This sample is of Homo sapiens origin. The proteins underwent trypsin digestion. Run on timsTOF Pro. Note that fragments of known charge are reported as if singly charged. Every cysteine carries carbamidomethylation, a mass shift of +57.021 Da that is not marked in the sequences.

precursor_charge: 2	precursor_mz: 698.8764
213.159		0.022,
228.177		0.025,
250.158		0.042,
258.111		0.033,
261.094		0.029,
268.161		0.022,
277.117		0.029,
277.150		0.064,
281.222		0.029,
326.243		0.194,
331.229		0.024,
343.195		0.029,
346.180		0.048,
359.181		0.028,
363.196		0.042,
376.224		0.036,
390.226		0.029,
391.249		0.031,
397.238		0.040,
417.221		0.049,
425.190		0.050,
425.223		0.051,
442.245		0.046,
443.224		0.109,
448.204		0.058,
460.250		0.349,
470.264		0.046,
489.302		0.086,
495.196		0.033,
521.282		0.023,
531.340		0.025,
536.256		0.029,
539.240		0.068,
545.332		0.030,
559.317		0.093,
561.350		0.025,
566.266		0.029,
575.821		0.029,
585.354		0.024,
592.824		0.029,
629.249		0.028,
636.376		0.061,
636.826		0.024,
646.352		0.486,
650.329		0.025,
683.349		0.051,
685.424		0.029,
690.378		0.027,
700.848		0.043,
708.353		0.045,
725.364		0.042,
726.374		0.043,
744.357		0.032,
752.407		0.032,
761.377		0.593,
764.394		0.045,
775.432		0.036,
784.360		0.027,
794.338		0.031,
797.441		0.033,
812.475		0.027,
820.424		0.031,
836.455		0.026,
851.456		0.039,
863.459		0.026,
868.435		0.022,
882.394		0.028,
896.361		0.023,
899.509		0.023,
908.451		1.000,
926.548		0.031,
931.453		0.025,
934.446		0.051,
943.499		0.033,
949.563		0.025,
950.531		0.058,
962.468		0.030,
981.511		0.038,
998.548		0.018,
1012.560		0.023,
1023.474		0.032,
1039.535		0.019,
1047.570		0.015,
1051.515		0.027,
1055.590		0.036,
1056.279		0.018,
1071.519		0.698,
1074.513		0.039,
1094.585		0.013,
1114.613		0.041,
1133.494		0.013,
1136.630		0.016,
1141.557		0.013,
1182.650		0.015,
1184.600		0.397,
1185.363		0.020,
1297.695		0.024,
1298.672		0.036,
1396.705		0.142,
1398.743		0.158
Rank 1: VLLYFDSVPTSR
ID confidence: confident, 99%
Formula: C65H101N15O19 | Mass error: -1.1 ppm | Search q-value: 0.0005 | Measured neutral mass: 1395.738 Da | Stretches of unproven order: T10-R12
Annotated peaks: b2+ 213.16, b3+ 326.24, y3+ 363.20, y4-H2O+ 442.25, y4-NH3+ 443.22, y4+ 460.25, b4+ 489.30, y9++ 536.26, y5+ 559.32, b5+ 636.38, y6+ 646.35, y7-NH3+ 744.36, y7+ 761.38, b7-H2O+ 820.42, y8+ 908.45, y9+ 1071.52, y10+ 1184.60, y11+ 1297.70